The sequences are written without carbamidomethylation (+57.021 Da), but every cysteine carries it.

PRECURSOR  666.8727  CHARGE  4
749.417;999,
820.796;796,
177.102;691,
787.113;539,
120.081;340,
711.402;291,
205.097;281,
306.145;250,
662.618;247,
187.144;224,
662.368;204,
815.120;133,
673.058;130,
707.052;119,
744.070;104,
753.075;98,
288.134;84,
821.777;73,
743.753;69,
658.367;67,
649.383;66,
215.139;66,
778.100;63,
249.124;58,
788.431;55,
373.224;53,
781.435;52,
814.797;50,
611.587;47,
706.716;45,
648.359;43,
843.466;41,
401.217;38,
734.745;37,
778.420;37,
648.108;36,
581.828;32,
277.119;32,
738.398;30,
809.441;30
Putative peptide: GFTLNDAANSRLIITQVRRDYLK
Confidence in the match: 0.90
Formula: C117H194N36O35
Calculated monoisotopic mass: 2663.4507 Da
Precursor error: +4.1 ppm
Explained intensity: 80%
Bonds covered: 6 of 22
Species: Homo sapiens
Order taken from the database: G1-F2, A8-K23
Ions assigned:
749.417;999 y19+++,
820.796;796 y21+++,
177.102;691 a2,
787.113;539 y20+++,
120.081;340 Imm-F,
711.402;291 y18+++,
205.097;281 b2,
306.145;250 b3,
662.618;247 parent-NH3++++,
187.144;224 internal-TL-CO,
662.368;204 parent-H2O++++,
815.120;133 unassigned,
673.058;130 y17+++,
707.052;119 unassigned,
744.070;104 unassigned,
753.075;98 unassigned,
288.134;84 b3-H2O,
821.777;73 unassigned,
743.753;69 unassigned,
658.367;67 unassigned,
649.383;66 y16+++,
215.139;66 internal-TL,
778.100;63 unassigned,
249.124;58 internal-FT,
788.431;55 unassigned,
373.224;53 unassigned,
781.435;52 unassigned,
814.797;50 unassigned,
611.587;47 unassigned,
706.716;45 unassigned,
648.359;43 unassigned,
843.466;41 unassigned,
401.217;38 b4-H2O,
734.745;37 unassigned,
778.420;37 unassigned,
648.108;36 unassigned,
581.828;32 unassigned,
277.119;32 unassigned,
738.398;30 unassigned,
809.441;30 unassigned

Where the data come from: The sample material stems from Homo sapiens. Protease used: trypsin. Which fragmentation method? HCD.